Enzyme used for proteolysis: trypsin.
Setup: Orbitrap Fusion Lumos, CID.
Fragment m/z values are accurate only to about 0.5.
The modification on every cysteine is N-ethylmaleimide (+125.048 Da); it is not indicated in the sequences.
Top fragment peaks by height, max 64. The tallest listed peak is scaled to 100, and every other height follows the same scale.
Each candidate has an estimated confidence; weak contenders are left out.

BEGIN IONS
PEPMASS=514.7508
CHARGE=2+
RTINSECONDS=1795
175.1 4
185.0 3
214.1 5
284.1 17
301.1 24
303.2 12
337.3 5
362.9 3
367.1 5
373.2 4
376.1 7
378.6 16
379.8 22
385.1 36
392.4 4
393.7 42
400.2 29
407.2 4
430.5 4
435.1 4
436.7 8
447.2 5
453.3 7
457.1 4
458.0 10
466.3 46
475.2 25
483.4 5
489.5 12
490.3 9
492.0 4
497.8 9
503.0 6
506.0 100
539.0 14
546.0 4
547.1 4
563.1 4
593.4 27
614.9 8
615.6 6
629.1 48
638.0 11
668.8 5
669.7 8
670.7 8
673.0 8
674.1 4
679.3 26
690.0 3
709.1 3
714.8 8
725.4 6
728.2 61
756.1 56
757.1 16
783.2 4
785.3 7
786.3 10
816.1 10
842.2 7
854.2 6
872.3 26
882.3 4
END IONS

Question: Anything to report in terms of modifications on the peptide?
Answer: No reportable modification.

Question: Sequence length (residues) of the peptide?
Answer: The peptide has 8 residues.

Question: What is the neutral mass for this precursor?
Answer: Neutral mass: 1027.487 Da; formula: (m/z − 1.00728) × 2.

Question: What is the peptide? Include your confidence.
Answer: WNVYYGAR [99%]

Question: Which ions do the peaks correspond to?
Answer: precursor-H2O^2 (506.0) | y6 (728.2) | y5 (629.1) | y4 (466.3) | b3 (400.2) | b2 (301.1) | b2-NH3 (284.1) | y3 (303.2) | y1 (175.1) | b6 (783.2)

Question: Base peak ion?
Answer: m/z: 506.0 | Ion: precursor-H2O^2 | Description: the whole peptide after loss of water

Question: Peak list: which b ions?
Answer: b2, b3 and b6.